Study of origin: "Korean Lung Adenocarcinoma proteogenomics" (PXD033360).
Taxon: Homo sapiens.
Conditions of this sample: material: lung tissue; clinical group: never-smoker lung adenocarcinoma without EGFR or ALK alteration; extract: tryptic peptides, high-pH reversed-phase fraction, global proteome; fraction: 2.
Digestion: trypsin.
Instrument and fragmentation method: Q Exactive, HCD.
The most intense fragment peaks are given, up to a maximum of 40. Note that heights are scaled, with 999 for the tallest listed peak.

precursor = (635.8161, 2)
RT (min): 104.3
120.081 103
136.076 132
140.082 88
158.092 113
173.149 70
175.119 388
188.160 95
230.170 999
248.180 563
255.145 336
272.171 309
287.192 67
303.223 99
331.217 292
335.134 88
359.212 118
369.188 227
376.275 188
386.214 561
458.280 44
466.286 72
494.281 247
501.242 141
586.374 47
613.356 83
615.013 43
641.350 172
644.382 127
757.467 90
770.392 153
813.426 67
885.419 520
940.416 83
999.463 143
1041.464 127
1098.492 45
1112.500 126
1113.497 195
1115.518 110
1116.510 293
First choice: (+229.16)-TYFEDNPR
Probability: 99%
Lower-ranked matches: none
Elemental formula: C54[13C]4H84N13[15N]O18
Calculated mass: 1269.6193 Da
Precursor mass error: -1.3 ppm
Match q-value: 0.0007
Protein: Probable ATP-dependent RNA helicase DDX56 (DDX56, Q9NY93)
Residues: 462-469
Peak identities: 120.08: Imm-F, 136.08: Imm-Y, 158.09: y1-17, 175.12: y1, 230.17: tag ion, 255.15: y2-17, 272.17: y2, 303.22: a1, 331.22: b1, 369.19: y3-17, 386.21: y3, 466.29: a2, 494.28: b2, 501.24: y4, 613.36: a3, 641.35: b3, 770.39: b4, 885.42: b5, 940.42: y7, 999.46: b6